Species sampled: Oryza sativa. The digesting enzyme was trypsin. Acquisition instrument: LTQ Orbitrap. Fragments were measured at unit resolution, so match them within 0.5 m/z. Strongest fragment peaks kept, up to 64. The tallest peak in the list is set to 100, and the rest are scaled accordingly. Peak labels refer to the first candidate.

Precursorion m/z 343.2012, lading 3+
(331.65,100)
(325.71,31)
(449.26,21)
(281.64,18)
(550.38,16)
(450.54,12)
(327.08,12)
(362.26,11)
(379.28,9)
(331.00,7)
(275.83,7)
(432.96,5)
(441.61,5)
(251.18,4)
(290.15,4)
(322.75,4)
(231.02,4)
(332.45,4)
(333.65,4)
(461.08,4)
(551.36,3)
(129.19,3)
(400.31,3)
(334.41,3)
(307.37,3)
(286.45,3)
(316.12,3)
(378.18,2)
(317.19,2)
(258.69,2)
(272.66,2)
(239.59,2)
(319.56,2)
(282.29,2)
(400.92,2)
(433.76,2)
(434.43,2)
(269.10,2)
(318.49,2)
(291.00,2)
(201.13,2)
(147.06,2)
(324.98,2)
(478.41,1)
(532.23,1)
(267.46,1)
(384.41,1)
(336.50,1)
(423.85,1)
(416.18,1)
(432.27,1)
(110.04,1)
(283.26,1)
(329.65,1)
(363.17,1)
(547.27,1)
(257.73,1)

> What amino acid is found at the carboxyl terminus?
K, lysine.

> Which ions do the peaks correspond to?
* 362.26 = y3 +TNK
* 449.26 = y4 +S
* 550.38 = y5 +T
* 275.83 = y5^2+
* 450.54 = y8^2+ +IHV
* 379.28 = b3 +KIH
* 281.64 = b5-18^2+ or b5-17^2+
* 363.17 = y3 13C
* 551.36 = y5 13C

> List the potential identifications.
  KIHVTSTNK, probability 0.99